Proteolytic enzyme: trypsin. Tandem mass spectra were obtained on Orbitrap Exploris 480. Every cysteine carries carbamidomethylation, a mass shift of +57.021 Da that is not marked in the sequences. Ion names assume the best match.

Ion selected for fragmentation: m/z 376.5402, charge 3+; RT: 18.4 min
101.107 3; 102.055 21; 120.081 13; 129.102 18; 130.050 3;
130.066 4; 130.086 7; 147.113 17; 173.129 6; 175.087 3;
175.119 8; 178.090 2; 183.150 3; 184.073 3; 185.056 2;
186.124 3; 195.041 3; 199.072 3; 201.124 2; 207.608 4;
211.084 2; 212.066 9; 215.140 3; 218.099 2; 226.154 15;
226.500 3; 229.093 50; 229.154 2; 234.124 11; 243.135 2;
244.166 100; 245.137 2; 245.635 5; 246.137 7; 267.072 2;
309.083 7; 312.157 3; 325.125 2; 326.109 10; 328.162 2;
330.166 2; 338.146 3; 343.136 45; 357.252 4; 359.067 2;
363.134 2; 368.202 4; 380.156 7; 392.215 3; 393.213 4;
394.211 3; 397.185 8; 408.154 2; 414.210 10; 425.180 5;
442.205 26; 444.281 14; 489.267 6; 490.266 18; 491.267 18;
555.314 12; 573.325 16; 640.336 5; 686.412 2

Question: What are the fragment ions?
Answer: 244.166: y2 | 229.093: b2 | 343.136: b3 | 442.205: b4 | 102.055: imm. E | 129.102: y1-H2O | 147.113: y1 | 573.325: y5 | 226.154: y2-H2O | 444.281: y4 | 555.314: y5-H2O | 326.109: b3-NH3 | 414.210: a4 | 212.066: b2-NH3 | 130.086: y1-NH3 | 173.129: internal-SL-CO | 425.180: b4-NH3 | 357.252: y3 | 101.107: imm. K | 312.157: internal-LES-H2O | 215.140: internal-LE-CO | 686.412: y6 | 328.162: internal-NNV | 325.125: b3-H2O | 243.135: internal-LE | 211.084: b2-H2O | 201.124: internal-SL | 330.166: internal-LES

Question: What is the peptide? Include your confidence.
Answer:
#1 NNNVLESLPK	99%